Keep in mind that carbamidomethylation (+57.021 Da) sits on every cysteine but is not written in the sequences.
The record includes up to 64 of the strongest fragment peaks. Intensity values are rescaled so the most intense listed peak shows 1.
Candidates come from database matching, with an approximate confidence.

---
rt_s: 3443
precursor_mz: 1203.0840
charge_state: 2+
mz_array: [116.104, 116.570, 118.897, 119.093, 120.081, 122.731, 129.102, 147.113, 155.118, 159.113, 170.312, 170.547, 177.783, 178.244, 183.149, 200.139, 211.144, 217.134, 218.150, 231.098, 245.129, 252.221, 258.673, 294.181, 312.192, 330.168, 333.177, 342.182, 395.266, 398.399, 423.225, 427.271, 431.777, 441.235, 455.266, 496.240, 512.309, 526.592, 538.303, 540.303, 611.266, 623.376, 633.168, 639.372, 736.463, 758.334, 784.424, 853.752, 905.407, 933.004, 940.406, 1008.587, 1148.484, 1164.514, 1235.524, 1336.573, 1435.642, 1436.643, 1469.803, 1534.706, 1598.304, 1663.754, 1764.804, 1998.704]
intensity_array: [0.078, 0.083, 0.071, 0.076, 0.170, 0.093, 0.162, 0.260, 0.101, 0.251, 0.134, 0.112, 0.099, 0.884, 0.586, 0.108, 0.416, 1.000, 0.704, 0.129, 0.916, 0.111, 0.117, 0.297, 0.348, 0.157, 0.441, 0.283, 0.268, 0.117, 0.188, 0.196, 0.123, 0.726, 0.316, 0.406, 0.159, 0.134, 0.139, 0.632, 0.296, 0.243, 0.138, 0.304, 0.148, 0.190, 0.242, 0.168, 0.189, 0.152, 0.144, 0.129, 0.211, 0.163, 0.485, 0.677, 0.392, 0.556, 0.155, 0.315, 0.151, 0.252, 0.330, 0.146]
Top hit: SVPFPITEVVTSNEFFDYN(+0.98)AK
Reliability: 99%
Alternatives: nothing close
PTMs: deamidation on N19 | Molecular formula: C112H161N23O36 | Calculated mass: 2404.1475 Da | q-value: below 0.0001 | Source protein: D-alanine--D-alanine ligase (ddl, A0A2M8TVZ4) | Protein positions: 217-237 | Taxon: Prevotella intermedia
Fragment matches:
* 147.113 = y1
* 218.150 = y2
* 333.177 = y3
* 496.240 = y4
* 611.266 = y5
* 758.334 = y6
* 905.407 = y7
* 1148.484 = y9
* 1235.524 = y10
* 1336.573 = y11
* 1435.642 = y12
* 1534.706 = y13
* 1663.754 = y14
* 1764.804 = y15
* 129.102 = y1-H2O
* 200.139 = y2-H2O
* 159.113 = a2
* 294.181 = internal PIT-H2O
* 312.192 = internal PIT
* 330.168 = internal TEV
* 342.182 = internal PFP
* 441.235 = internal PITE
* 455.266 = internal PFPI
* 540.303 = internal PITEV
* 639.372 = internal PITEVV
* 120.081 = imm F
* 1436.643 = y12 13C

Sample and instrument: The sample material stems from Prevotella intermedia ATCC 25611 = DSM 20706. Recorded for this sample: strain: ATCC 25611. Protease: trypsin. Instrument | Orbitrap Fusion Lumos.